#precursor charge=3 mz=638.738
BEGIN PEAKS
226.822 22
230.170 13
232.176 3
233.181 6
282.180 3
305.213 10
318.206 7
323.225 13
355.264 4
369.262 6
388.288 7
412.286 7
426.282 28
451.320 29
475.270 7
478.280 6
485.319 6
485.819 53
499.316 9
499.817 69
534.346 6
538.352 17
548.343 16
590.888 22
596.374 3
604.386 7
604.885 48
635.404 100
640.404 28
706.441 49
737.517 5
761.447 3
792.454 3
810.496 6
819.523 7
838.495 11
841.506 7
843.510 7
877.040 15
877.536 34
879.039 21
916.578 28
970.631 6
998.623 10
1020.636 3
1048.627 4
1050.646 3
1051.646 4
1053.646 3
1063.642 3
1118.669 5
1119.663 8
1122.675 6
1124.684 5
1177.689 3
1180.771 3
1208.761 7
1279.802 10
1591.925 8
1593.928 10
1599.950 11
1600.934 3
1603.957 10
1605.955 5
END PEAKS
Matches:
1. (tmtpro)-K(tmtpro)NFPIAPSK(tmtpro), probability 99%
PTMs: a TMTpro tag on the N-terminus, a TMTpro tag on K1 and a TMTpro tag on K9; Protein match: Putative glycosyltransferase (Bd1868, Q6MLY5); Position in protein: 148-156; Species: Bdellovibrio bacteriovorus
Ions assigned: {"635.404": "y3", "499.817": "b3 2+", "706.441": "y4", "604.885": "b5 2+", "451.320": "y1", "426.282": "b2 2+", "640.404": "b6 2+", "916.578": "y6", "538.352": "y2", "548.343": "b4 2+", "998.623": "b3", "305.213": "tag ion", "1279.802": "b6", "1208.761": "b5", "318.206": "y3 2+", "819.523": "y5", "369.262": "b1 2+", "970.631": "a3", "737.517": "b1", "282.180": "internal PIA", "1177.689": "y8", "1063.642": "y7", "596.374": "b5-NH3 2+", "1180.771": "a5"}

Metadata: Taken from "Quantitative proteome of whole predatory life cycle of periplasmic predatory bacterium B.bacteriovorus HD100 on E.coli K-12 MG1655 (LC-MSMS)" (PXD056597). Species of origin: Bdellovibrio bacteriovorus HD100. Conditions of this sample: strain: HD100 and K-12 MG1655; material: cell pellet; genotype: wild type; medium: Ca/HEPES buffer. Proteins were digested with trypsin. Instrument: Orbitrap Fusion Lumos.